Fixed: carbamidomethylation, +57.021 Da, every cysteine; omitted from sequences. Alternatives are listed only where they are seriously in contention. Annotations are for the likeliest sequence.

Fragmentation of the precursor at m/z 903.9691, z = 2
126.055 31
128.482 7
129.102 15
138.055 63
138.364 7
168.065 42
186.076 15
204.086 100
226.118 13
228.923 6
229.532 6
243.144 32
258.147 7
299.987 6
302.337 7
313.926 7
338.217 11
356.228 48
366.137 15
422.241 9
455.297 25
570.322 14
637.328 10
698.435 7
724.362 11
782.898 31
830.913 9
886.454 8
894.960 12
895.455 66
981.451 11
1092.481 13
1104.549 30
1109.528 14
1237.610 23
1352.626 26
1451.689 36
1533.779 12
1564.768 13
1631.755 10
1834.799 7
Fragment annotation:
* 422.241 = y3 +FQK
* 637.328 = y5 +TN
* 724.362 = y6 +S
* 981.451 = y8 +QE
* 1109.528 = y9 +Q
* 1237.610 = y10 +K
* 1352.626 = y11 +D
* 1451.689 = y12 +V
* 1564.768 = y13 +I
* 782.898 = y13²⁺
* 243.144 = b2 +NK
* 356.228 = b3 +I
* 455.297 = b4 +V
* 570.322 = b5 +D
* 830.913 = b14²⁺
* 129.102 = y1-H2O
* 258.147 = y2-NH3
* 1092.481 = y9-NH3
* 226.118 = b2-NH3
* 338.217 = b3-H2O
* 894.960 = precursor-H2O²⁺
* 895.455 = precursor-NH3²⁺
Peptide matches:
- NKIVDKQQESTNFQK | 99%
Mods: none; Calculated monoisotopic mass: 1805.9272 Da; Cleavages seen: 10 of 14; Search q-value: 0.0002; Neutral mass: 1805.924 Da

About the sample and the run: The digest was prepared with trypsin.